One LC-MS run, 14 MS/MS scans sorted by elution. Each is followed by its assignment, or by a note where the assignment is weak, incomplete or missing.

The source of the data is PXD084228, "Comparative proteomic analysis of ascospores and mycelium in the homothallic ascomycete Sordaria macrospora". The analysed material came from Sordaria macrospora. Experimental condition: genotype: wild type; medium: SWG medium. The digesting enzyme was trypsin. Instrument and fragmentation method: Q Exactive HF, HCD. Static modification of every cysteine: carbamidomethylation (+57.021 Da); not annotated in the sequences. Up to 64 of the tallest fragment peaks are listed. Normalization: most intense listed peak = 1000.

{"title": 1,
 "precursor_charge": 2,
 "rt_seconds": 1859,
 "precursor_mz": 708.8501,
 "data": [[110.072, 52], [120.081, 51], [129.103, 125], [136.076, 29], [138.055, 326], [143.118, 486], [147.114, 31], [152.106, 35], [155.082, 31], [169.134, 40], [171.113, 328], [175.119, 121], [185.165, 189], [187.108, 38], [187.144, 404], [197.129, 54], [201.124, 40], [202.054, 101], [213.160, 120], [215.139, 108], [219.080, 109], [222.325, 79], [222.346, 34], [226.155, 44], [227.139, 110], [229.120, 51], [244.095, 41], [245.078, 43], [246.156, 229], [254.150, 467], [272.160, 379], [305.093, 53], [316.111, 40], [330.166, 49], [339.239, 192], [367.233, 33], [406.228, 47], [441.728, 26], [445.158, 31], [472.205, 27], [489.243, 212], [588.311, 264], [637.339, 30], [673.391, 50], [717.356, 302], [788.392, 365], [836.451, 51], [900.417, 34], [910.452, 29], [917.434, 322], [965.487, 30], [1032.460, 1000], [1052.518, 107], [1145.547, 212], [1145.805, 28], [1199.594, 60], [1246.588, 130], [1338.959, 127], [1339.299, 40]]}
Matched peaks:
175.119  y1 +R
246.156  y2 +A
489.243  y4 +NE
588.311  y5 +V
717.356  y6 +E
788.392  y7 +A
917.434  y8 +E
1032.460  y9 +D
1145.547  y10 +I
1246.588  y11 +T
171.113  b2 +GL
272.160  b3 +T
254.150  b3-H2O
367.233  b4-H2O
910.452  b9-H2O
143.118  a2
187.144  int LT-CO
197.129  int LT-H2O
201.124  int ID-CO
215.139  int LT
229.120  int ID
244.095  int NE
245.078  int DE
330.166  int TID
445.158  int DEAE
472.205  int EVNE
Best hit: GLTIDEAEVNEAR
How sure: 99%
Mods: none; Matched intensity: 70%; Bonds covered: 10 of 12; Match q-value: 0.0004; Species: Sordaria macrospora; Neutral mass: 1415.686 Da

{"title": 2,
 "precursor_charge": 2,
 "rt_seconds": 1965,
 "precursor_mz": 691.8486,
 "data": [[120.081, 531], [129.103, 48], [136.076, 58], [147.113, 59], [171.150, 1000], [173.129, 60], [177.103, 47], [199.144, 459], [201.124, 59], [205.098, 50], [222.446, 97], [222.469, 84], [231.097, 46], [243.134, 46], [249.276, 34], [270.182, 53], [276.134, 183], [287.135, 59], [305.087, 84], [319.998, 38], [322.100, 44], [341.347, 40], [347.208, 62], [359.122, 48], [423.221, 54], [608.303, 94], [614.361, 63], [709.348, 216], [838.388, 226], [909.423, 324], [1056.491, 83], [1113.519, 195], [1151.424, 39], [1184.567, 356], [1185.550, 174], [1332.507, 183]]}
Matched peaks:
147.113  y1 +K
423.221  y3 +FE
608.303  y5 +GQ
709.348  y6 +T
838.388  y7 +E
909.423  y8 +A
1056.491  y9 +F
1113.519  y10 +G
1184.567  y11 +A
199.144  b2 +VV
270.182  b3 +A
129.103  y1-H2O
171.150  a2
177.103  int GF-CO
205.098  int GF
231.097  int ET
276.134  int QF
287.135  int TGQ
120.081  F immonium
Best hit: VVAGFAETGQFEK
How sure: 90%
Mods: none; Matched intensity: 77%; Bonds covered: 9 of 12; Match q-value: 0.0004; Species: Sordaria macrospora; Neutral mass: 1381.683 Da

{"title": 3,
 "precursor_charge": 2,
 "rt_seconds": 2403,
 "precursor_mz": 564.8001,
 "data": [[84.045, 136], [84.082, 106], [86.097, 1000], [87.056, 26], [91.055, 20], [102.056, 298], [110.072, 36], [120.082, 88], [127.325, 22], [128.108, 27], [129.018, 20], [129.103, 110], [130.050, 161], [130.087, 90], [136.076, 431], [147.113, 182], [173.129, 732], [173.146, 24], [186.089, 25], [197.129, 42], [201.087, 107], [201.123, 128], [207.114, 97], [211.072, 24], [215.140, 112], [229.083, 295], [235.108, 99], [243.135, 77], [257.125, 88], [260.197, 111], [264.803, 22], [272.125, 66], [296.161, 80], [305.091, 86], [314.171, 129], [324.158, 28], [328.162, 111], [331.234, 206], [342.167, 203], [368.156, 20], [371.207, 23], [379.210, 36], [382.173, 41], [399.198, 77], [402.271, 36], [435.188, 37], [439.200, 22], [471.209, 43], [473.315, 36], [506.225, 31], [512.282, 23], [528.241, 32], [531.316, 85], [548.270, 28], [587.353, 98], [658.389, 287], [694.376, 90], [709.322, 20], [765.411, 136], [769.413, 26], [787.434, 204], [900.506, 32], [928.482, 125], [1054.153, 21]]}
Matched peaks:
147.113  y1 +K
260.197  y2 +L
331.234  y3 +A
531.316  y5 +AE
694.376  y6 +Y
765.411  y7 +A
928.482  y8 +Y
201.123  b2 +SI
129.103  y1-H2O
130.087  y1-NH3
512.282  y9-H2O²⁺
173.129  a2
201.087  int AE
207.114  int YA-CO
235.108  int YA
272.125  int AEA
296.161  int EAL-H2O
314.171  int EAL
435.188  int AYAE
84.045  E-H2O immonium
84.082  K-NH3 immonium
86.097  L/I immonium
102.056  E immonium
136.076  Y immonium
Best hit: SIYAYAEALK
How sure: 98%
Mods: none; Matched intensity: 64%; Bonds covered: 7 of 9; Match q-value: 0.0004; Species: Sordaria macrospora; Neutral mass: 1127.586 Da

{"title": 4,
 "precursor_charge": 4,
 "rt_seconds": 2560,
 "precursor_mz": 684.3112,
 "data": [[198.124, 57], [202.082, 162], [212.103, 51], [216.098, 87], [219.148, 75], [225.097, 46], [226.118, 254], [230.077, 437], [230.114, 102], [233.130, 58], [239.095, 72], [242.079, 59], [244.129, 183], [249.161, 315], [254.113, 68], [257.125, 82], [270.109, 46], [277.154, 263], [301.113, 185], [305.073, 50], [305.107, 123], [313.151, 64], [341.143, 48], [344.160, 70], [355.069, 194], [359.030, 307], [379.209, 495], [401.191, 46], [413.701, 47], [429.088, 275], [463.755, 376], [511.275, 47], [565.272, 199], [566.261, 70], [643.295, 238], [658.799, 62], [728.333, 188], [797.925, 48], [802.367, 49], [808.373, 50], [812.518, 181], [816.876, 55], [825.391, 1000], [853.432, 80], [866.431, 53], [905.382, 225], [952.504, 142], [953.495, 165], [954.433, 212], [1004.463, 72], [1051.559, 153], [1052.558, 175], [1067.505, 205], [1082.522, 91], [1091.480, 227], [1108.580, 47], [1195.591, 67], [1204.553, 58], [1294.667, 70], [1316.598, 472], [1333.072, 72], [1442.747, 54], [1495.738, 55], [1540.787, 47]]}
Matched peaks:
379.209  y3 +GFR
565.272  y5 +AD
728.333  y6 +Y
825.391  y7 +P
954.433  y8 +E
1067.505  y9 +L
1204.553  y10 +H
816.876  y14²⁺
230.077  b2 +ND
301.113  b3 +A
808.373  y7-NH3
202.082  a2
Best hit: NDATQEQTDVHSFGHLEPYADGFR
How sure: 90%
Mods: none; Matched intensity: 34%; Bonds covered: 10 of 23; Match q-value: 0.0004; Species: Sordaria macrospora; Neutral mass: 2733.216 Da

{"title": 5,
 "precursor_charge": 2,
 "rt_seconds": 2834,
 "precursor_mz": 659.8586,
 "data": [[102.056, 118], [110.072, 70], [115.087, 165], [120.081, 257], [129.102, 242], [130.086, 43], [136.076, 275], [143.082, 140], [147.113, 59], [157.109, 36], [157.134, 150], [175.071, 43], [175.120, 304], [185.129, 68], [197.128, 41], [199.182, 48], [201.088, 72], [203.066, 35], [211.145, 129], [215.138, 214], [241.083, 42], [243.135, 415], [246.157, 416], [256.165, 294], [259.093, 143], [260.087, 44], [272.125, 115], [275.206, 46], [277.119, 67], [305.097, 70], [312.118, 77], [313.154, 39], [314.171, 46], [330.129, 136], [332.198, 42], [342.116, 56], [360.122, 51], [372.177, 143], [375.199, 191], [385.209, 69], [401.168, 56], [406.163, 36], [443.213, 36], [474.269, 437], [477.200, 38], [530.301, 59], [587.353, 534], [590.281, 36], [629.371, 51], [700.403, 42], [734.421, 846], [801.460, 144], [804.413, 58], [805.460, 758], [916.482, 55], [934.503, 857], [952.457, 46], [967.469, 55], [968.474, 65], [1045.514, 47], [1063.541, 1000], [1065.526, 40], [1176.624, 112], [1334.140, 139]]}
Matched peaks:
175.120  y1 +R
246.157  y2 +A
375.199  y3 +E
474.269  y4 +V
587.353  y5 +I
734.421  y6 +F
805.460  y7 +A
934.503  y8 +E
1063.541  y9 +E
1176.624  y10 +I
143.082  b2 +AA
256.165  b3 +I
385.209  b4 +E
157.109  y1-H2O
916.482  y8-H2O
115.087  a2
157.134  int AI-CO
185.129  int AI
201.088  int EA
215.138  int IE-CO
241.083  int EE-H2O
243.135  int IE
259.093  int EE
312.118  int EEA-H2O
314.171  int AIE
330.129  int EEA
332.198  int AFI
372.177  int IEE
443.213  int AIEE
477.200  int EEAF
102.056  E immonium
120.081  F immonium
Best hit: AAIEEAFIVEAR
How sure: 99%
Mods: none; Matched intensity: 78%; Bonds covered: 10 of 11; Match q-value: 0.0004; Species: Sordaria macrospora; Neutral mass: 1317.703 Da

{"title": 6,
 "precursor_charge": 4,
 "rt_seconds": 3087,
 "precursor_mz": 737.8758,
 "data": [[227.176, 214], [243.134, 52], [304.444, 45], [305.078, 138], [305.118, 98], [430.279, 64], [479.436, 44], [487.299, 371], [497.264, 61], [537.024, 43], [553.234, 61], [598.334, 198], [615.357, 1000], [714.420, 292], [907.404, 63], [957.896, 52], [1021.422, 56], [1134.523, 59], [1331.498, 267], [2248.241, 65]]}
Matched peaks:
430.279  y4
487.299  y5 +G
615.357  y6 +Q
714.420  y7 +V
227.176  b2 +LL
598.334  y6-NH3
243.134  int LE
Best hit: LLETEQSSNVYVHQTYDNLVQGGVVR
How sure: 60%
Neutral mass: 2947.474 Da

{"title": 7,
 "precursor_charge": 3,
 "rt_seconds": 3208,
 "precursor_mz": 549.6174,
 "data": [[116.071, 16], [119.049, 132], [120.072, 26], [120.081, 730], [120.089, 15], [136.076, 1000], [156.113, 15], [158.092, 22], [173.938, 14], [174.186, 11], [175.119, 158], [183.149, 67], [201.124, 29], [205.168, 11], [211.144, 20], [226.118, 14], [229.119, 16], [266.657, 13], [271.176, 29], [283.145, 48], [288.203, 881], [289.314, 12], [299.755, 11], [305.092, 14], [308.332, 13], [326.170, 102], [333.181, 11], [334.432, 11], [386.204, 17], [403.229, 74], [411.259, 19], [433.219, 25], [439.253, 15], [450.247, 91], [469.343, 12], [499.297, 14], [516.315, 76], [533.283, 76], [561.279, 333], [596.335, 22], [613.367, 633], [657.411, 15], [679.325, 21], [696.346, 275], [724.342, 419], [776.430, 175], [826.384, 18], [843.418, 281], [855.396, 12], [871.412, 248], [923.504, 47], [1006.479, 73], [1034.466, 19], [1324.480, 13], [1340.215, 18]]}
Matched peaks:
175.119  y1 +R
288.203  y2 +I
403.229  y3 +D
516.315  y4 +L
613.367  y5 +P
776.430  y6 +Y
923.504  y7 +F
433.219  b3 +REF
561.279  b4 +Q
724.342  b5 +Y
871.412  b6 +F
1034.466  b7 +Y
158.092  y1-NH3
271.176  y2-NH3
386.204  y3-NH3
596.335  y5-NH3
533.283  a4
696.346  a5
843.418  a6
1006.479  a7
183.149  int PL-CO
201.124  int LD-CO
211.144  int PL
229.119  int LD
326.170  int PLD
439.253  int PLDI
120.081  F immonium
136.076  Y immonium
Best hit: REFQYFYPLDIR
How sure: 99%
Mods: none; Matched intensity: 90%; Bonds covered: 9 of 11; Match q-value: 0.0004; Species: Sordaria macrospora; Neutral mass: 1645.830 Da

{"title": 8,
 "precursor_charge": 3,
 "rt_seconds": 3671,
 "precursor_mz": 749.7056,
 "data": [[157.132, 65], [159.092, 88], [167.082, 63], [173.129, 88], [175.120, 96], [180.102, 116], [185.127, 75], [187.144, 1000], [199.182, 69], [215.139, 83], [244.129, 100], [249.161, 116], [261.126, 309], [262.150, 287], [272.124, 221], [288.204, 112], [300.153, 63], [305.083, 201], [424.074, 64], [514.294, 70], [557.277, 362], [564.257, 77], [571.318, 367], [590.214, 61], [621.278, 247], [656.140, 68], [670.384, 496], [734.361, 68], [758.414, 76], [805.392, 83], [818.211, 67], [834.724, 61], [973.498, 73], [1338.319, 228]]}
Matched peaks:
175.120  y1 +R
288.204  y2 +L
514.294  y4 +PE
571.318  y5 +G
670.384  y6 +V
973.498  y9 +GM[Oxidation]V
261.126  b2 +IM[Oxidation]
557.277  int PGM[Oxidation]VVG
Best hit: IM[Oxidation]LFSGGPATEGPGM[Oxidation]VVGPELR
How sure: 90%
Mods: oxidation on M2 and oxidation on M15; Matched intensity: 34%; Bonds covered: 7 of 21; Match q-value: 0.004; Species: Sordaria macrospora; Neutral mass: 2246.095 Da

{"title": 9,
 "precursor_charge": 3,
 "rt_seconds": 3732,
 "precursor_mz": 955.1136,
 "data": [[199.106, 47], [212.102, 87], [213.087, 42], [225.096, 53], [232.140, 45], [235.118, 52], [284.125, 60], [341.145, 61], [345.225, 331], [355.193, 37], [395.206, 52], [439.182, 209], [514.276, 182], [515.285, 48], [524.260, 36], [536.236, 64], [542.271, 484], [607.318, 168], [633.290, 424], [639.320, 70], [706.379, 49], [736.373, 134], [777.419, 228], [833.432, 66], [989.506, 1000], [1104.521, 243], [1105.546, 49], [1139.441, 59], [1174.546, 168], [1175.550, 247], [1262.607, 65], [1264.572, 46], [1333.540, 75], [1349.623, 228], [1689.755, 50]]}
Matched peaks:
232.140  y2 +GR
345.225  y3 +L
607.318  y5 +FD
706.379  y6 +V
777.419  y7 +A
989.506  y9 +PD
1104.521  y10 +D
1175.550  y11 +A
1262.607  y12 +S
1349.623  y13 +S
1689.755  y16 +PNE
225.096  b2 +HS
395.206  b4 +IG
542.271  b5 +F
639.320  b6 +P
736.373  b7 +P
833.432  b8 +P
1174.546  b11 +PED
524.260  b5-H2O
514.276  a5
212.102  int PN
213.087  int DP
284.125  int ADP
341.145  int PNE
439.182  int PPED
Best hit: HSIGFPPPPEDPNESSADPDAVFDLGR
How sure: 99%
Mods: none; Matched intensity: 83%; Bonds covered: 17 of 26; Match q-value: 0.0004; Species: Sordaria macrospora; Neutral mass: 2862.319 Da

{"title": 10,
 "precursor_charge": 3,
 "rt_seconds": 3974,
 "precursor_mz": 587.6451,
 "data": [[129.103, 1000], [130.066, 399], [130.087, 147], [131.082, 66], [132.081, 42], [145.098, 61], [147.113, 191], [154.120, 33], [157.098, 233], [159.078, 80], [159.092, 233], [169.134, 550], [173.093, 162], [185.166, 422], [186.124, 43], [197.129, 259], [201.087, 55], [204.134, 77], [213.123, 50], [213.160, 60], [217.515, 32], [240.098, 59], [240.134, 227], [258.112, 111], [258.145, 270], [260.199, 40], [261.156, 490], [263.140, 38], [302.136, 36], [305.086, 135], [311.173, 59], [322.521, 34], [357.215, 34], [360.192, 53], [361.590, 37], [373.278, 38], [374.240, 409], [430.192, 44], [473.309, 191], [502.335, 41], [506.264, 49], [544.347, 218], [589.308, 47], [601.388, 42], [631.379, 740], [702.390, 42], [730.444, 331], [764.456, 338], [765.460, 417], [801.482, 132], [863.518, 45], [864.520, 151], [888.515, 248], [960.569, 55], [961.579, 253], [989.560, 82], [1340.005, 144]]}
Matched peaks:
147.113  y1 +K
204.134  y2 +G
261.156  y3 +G
131.082  y3²⁺
374.240  y4 +I
473.309  y5 +V
544.347  y6 +A
631.379  y7 +S
730.444  y8 +V
801.482  y9 +A
888.515  y10 +S
989.560  y11 +T
157.098  b2 +GV
258.145  b3 +T
130.087  y1-NH3
186.124  y2-H2O
357.215  y4-NH3
240.134  b3-H2O
311.173  b4-H2O
129.103  a2
145.098  int TA-CO
159.078  int SA
173.093  int TA
185.166  int VI-CO
201.087  int AE
213.160  int VI
302.136  int TAE
430.192  int TAEQ
159.092  W immonium
Best hit: GVTAEQWTSAVSAVIGGK
How sure: 99%
Mods: none; Matched intensity: 64%; Bonds covered: 13 of 17; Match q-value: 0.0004; Species: Sordaria macrospora; Neutral mass: 1759.913 Da

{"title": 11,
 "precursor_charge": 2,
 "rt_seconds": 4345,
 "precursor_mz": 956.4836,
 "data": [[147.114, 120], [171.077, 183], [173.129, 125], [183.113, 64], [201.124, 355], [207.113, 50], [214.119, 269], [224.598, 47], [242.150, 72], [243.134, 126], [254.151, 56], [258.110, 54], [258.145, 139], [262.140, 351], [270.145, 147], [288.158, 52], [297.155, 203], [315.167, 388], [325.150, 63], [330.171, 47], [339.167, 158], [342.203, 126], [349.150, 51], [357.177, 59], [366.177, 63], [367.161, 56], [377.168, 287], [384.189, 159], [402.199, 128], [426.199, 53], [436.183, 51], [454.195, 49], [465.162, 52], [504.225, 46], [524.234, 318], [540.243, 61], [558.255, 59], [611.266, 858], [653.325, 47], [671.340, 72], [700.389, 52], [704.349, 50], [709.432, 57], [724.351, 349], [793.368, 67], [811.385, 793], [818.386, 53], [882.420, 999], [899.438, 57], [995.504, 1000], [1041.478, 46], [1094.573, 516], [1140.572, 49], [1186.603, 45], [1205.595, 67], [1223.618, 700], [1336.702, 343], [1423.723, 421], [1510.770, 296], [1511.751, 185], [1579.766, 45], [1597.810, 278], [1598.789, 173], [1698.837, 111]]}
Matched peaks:
147.114  y1 +K
262.140  y2 +D
377.168  y3 +D
524.234  y4 +F
611.266  y5 +S
724.351  y6 +L
811.385  y7 +S
882.420  y8 +A
995.504  y9 +L
1094.573  y10 +V
1223.618  y11 +E
1336.702  y12 +L
1423.723  y13 +S
1510.770  y14 +S
1597.810  y15 +S
1698.837  y16 +T
214.119  b3 +GGV
315.167  b4 +T
402.199  b5 +S
818.386  b9
793.368  y7-H2O
1205.595  y11-H2O
297.155  b4-H2O
384.189  b5-H2O
558.255  b7-H2O
671.340  b8-H2O
173.129  int VT-CO
183.113  int VT-H2O
201.124  int VT
243.134  int LE
258.145  int GVT
270.145  int VTS-H2O
288.158  int VTS
342.203  int LEV
465.162  int SFDD
Best hit: GGVTSSSLEVLASLSFDDK
How sure: 99%
Mods: none; Matched intensity: 84%; Bonds covered: 16 of 18; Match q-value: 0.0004; Species: Sordaria macrospora; Neutral mass: 1910.953 Da

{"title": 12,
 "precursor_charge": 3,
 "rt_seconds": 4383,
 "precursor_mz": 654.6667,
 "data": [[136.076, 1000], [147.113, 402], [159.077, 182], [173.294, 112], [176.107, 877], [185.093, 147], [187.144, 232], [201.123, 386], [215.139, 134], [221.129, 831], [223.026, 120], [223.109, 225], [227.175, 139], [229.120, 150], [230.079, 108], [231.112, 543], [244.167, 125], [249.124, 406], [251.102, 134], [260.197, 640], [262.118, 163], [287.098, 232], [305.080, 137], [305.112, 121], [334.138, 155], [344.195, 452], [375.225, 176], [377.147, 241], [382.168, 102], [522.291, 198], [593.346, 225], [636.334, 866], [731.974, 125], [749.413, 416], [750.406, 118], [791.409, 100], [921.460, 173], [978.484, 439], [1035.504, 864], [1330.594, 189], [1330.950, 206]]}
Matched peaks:
147.113  y1 +K
260.197  y2 +I
375.225  y3 +D
522.291  y4 +F
636.334  y5 +N
749.413  y6 +I
921.460  y8 +GD
978.484  y9 +G
1035.504  y10 +G
249.124  b2 +FT
231.112  b2-H2O
344.195  b3-H2O
221.129  a2
159.077  int TG
187.144  int TL-CO
201.123  int LS
215.139  int TL
223.109  int SY-CO
227.175  int LL
229.120  int DI
251.102  int SY
262.118  int NF
287.098  int GGGD
377.147  int NFD
136.076  Y immonium
Best hit: FTLLSYTTGGGDINFDIK
How sure: 99%
Mods: none; Matched intensity: 76%; Bonds covered: 10 of 17; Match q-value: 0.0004; Species: Sordaria macrospora; Neutral mass: 1960.978 Da

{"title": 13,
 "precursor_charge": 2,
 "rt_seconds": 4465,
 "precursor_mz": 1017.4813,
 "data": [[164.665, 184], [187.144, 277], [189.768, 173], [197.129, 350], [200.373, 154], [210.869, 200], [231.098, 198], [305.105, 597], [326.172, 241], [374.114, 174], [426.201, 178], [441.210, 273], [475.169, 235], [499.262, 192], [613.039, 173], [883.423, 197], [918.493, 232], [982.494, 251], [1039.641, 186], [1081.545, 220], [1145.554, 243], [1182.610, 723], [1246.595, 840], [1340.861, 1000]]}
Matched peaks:
441.210  y3 +M[Oxidation]FK
883.423  y7
982.494  y8 +V
1145.554  y9 +Y
1246.595  y10 +T
918.493  y8-CH4SO
1182.610  y10-CH4SO
197.129  b2-H2O
326.172  b3-H2O
187.144  a2
475.169  int TEED
Best hit: LTEEDTVTYVDVLDM[Oxidation]FK
How sure: 90%
Mods: oxidation on M15; Matched intensity: 52%; Bonds covered: 5 of 16; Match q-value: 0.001; Species: Sordaria macrospora; Neutral mass: 2032.948 Da

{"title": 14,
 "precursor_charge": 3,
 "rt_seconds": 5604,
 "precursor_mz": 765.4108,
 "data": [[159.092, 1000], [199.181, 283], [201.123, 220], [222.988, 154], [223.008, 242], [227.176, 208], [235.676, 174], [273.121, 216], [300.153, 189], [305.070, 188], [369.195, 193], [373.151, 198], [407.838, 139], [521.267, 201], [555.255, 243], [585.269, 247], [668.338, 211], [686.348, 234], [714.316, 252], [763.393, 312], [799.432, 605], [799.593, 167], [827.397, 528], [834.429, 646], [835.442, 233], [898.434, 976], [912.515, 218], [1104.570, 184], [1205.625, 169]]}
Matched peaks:
585.269  y5
714.316  y6 +E
827.397  y7 +L
898.434  y8 +A
201.123  b2 +IS
686.348  b6
799.432  b7 +L
912.515  b8 +L
763.393  y7-CH4SO
834.429  y8-CH4SO
1104.570  y11-CH4SO
369.195  b3-H2O
555.255  b5-H2O
668.338  b6-H2O
199.181  int LL-CO
227.176  int LL
273.121  int TGN
300.153  int ADL
373.151  int WAD
159.092  W immonium
Best hit: ISWADLLLLTGNVALESM[Oxidation]GFK
How sure: 90%
Mods: oxidation on M18; Matched intensity: 81%; Bonds covered: 8 of 20; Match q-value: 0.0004; Species: Sordaria macrospora; Neutral mass: 2293.211 Da